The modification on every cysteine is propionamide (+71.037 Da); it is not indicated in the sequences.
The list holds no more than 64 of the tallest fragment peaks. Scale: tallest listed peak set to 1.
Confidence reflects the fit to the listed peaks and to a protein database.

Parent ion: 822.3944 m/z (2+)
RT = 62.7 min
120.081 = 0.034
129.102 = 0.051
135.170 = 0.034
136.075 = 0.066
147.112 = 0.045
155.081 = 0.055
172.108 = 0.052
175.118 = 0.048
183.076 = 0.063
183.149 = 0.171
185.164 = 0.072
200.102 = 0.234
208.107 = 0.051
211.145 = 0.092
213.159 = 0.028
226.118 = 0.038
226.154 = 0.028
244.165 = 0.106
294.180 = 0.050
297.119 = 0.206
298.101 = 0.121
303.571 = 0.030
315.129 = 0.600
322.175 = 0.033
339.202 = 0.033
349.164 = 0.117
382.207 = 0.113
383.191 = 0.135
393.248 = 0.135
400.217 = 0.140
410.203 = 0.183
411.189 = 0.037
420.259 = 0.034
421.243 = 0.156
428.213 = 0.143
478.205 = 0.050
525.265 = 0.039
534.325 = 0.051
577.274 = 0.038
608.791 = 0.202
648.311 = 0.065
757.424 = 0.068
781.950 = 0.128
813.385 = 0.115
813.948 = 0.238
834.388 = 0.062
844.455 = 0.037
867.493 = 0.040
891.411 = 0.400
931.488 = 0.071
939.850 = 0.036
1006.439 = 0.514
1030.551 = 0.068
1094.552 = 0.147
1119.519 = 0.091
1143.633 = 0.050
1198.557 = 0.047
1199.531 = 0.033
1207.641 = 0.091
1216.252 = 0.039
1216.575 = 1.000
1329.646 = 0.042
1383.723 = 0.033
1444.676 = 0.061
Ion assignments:
y1: 175.118
y2: 349.164
y3: 478.205
y4: 577.274
y5: 648.311
y6: 834.388
y7: 891.411
y8: 1006.439
y9: 1119.519
y10: 1216.575
y10++: 608.791
y11: 1329.646
y12: 1444.676
b2: 200.102
b3: 315.129
b4: 428.213
b5: 525.265
y10-H2O: 1198.557
b2-NH3: 183.076
b3-H2O: 297.119
b3-NH3: 298.101
b4-H2O: 410.203
b4-NH3: 411.189
a2: 172.108
a4: 400.217
parent-H2O++: 813.385
IP-CO internal: 183.149
IP internal: 211.145
PIN(deam)G internal: 383.191
Possible peptides:
1. QADIPIN(deam)GWAVECR, probability 99%
Theoretical neutral mass: 1642.7773 Da; Explained intensity: 69%; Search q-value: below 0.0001; Protein: Propionyl-CoA carboxylase alpha chain, mitochondrial (PCCA, A0A3Q1LYL5); Location: 386-399; Species: Bos taurus; Neutral mass: 1642.774 Da; Order taken from the database: Q1-A2

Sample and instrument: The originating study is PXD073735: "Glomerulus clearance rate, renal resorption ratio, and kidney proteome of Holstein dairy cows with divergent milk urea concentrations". organism=Bos taurus. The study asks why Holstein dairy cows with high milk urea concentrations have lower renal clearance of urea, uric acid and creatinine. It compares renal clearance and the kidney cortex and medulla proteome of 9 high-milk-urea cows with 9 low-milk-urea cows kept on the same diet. Conditions of this sample: strain: German Holstein; material: kidney cortex and medulla; medium: total mixed ration, 15% crude protein. The enzyme used for digestion was trypsin. Data acquired on Q Exactive HF.